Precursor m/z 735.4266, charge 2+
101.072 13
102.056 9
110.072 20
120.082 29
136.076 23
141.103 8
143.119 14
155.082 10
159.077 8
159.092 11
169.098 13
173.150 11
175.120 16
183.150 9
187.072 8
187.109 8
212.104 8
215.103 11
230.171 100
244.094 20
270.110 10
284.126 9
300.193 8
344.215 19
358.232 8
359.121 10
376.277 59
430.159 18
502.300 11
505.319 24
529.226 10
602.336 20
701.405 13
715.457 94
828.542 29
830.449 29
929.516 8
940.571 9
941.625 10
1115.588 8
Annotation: 230.171 tag ion | 715.457 y4+ | 376.277 y1+ | 828.542 y5+ | 505.319 y2+ | 430.159 b4+ | 101.072 immonium Q | 529.226 b5+ | 941.625 y6+ | 359.121 internal DQD | 102.056 immonium E | 187.072 b2+ | 159.077 a2+
Suggested sequence: ADQDVILPIEK(+229.16)
Confidence: high
Molecular formula: C63[13C]4H113N14[15N]O21
Precursor error: +3.2 ppm
Share of listed intensity explained: 52%
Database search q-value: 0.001
Protein match: Dihydroxy-acid dehydratase (ilvD, Q0K7F8)
Position in protein: 362-372

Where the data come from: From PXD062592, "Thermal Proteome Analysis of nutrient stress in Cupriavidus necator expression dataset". Taxonomy: Cupriavidus necator H16. The sample: strain: H16; material: cells. The proteins were cleaved with trypsin. Tandem mass spectra were obtained on Q Exactive. Fragment peaks have been charge-reduced to 1+ wherever their charge could be determined.